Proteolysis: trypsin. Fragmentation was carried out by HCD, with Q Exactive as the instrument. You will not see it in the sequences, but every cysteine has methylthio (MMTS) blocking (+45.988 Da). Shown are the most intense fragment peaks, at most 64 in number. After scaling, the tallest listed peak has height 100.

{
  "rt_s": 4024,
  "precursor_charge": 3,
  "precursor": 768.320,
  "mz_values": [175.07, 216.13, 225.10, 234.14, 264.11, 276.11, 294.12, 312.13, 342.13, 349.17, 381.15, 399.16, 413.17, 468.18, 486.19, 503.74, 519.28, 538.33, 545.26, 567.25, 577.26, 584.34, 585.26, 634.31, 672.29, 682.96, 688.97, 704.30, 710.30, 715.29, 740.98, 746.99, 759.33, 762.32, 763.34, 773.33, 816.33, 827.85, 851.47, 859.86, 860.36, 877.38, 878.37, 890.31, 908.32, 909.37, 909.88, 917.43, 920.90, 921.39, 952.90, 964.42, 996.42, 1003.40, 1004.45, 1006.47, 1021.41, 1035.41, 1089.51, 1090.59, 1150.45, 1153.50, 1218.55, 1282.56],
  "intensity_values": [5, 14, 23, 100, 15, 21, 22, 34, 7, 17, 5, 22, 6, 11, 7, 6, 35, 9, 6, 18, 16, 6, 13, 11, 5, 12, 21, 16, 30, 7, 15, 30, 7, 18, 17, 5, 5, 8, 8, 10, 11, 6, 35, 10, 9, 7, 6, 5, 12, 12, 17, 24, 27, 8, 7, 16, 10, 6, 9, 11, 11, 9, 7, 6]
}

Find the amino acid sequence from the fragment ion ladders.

In neutral form, the 3+ precursor at m/z 768.320 has a mass of 2301.938 Da.

Take water plus a proton (19.018) as the start and read the y series from the C-terminus:
y2 234.14: +215.12 = a gap, perhaps K + S
y3 349.17: +115.03 = D
y5 519.28: +170.11 = a gap, perhaps A + V, or G + L/I
y6 634.31: +115.03 = D
y7 763.34: +129.03 = E
y8 878.37: +115.03 = D
y9 1006.47: +128.10 = K
y10 1153.50: +147.03 = M(+15.99)
y11 1282.56: +129.06 = E
MH+ minus the last y ion: 1020.39 = a gap, left open

We read the b series from the N-terminus, starting from a proton (1.007):
b2 175.07: +174.06 = perhaps S + S
b3 312.13: +137.06 = H
b4 399.16: +87.03 = S
b5 486.19: +87.03 = S
b6 585.26: +99.07 = V
b7 672.29: +87.03 = S
b8 759.33: +87.04 = S
b9 908.32: +148.99 = C(+45.99)
b10 1021.41: +113.09 = L/I
b11 1150.45: +129.04 = E

Putting the steps together: <174.06>HSSVSSCLEM[Oxidation]KDED<170.11>D<215.12>. This is not a full sequence. Leu and Ile weigh the same, so both are written L.

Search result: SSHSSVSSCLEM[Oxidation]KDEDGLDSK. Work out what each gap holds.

174.06 = SS (calculated 174.064)
170.11 = GL (calculated 170.106)
215.12 = SK (calculated 215.127)
The peptide's calculated mass is 2301.940 Da.

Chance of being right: 0.99
Interpreted peaks:
175.07 → b2
216.13 → y2-H2O
225.10 → SH internal
234.14 → y2
294.12 → b3-H2O
312.13 → b3
349.17 → y3
381.15 → b4-H2O
399.16 → b4
468.18 → b5-H2O
486.19 → b5
503.74 → y9++
519.28 → y5
545.26 → y10-CH4SO++
567.25 → b6-H2O
577.26 → y10++
585.26 → b6
634.31 → y6
672.29 → b7
704.30 → b13-H2O++
710.30 → y19+++
746.99 → precursor-CH4SO+++
759.33 → b8
762.32 → precursor-H2O+++
763.34 → y7
816.33 → y14++
827.85 → y15-CH4SO++
859.86 → y15++
860.36 → y8-H2O
878.37 → y8
890.31 → b9-H2O
908.32 → b9
920.90 → y17-CH4SO++
952.90 → y17++
964.42 → y18-CH4SO++
996.42 → y18++
1003.40 → b10-H2O
1006.47 → y9
1021.41 → b10
1035.41 → b19++
1089.51 → y10-CH4SO
1150.45 → b11
1153.50 → y10
1218.55 → y11-CH4SO
1282.56 → y11